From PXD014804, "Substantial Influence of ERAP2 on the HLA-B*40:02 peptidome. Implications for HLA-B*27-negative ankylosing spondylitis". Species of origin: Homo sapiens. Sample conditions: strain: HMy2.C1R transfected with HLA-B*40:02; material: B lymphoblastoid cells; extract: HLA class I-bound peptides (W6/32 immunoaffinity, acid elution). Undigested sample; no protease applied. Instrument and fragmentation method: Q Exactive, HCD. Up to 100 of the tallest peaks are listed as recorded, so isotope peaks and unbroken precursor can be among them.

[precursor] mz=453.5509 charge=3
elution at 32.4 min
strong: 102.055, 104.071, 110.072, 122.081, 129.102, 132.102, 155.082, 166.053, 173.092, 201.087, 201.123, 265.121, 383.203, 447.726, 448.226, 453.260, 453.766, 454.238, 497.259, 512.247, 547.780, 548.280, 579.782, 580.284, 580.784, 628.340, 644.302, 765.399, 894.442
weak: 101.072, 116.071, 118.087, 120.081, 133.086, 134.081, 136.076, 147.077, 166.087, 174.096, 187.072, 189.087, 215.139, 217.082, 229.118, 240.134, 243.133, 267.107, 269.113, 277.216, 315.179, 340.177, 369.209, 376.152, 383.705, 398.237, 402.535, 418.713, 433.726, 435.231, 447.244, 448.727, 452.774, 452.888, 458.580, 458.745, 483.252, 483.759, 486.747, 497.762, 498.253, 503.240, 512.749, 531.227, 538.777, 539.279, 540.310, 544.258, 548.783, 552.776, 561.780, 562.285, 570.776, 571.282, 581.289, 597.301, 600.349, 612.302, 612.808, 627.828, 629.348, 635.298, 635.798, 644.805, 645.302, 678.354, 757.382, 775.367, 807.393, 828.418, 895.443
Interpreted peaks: y1 +M(+15.99) = 166.053 | y2 +V = 265.121 | y4 +HE = 531.227 | y8(2+) = 486.747 | y9(2+) +D = 544.258 | y10(2+) +A = 579.782 | b2 +AE = 201.087 | b6 = 644.302 | b8 +AI = 828.418 | b9(2+) +H = 483.252 | b11(2+) +EV = 597.301 | y2-CH4SO = 201.123 | y3-H2O = 376.152 | y10-CH4SO(2+) = 547.780 | y10-H2O(2+) = 570.776 | y11-H2O(2+) = 635.298 | a2 = 173.092 | Imm-E = 102.055 | Imm-H = 110.072 | a2+i = 174.096 | y10-CH4SO(2+)+i = 548.280 | y10-CH4SO(2+)+2i = 548.783 | y10-H2O(2+)+i = 571.282 | y10(2+)+i = 580.284 | y10(2+)+2i = 580.784 | y10(2+)+3i = 581.289 | y11-H2O(2+)+i = 635.798 | b6+i = 645.302
Top hit: AEADRTAIHEVM(+15.99)
How sure: secure
Calculated monoisotopic mass: 1357.6296 Da | Bond coverage: 8 of 11 | Protein match: DNA replication licensing factor MCM7 (MCM7, P33993) | Protein's organism: Homo sapiens | Observed mass: 1357.631 Da | Order not fixed by the main ion series: A1-E2, R5-T6, A7-I8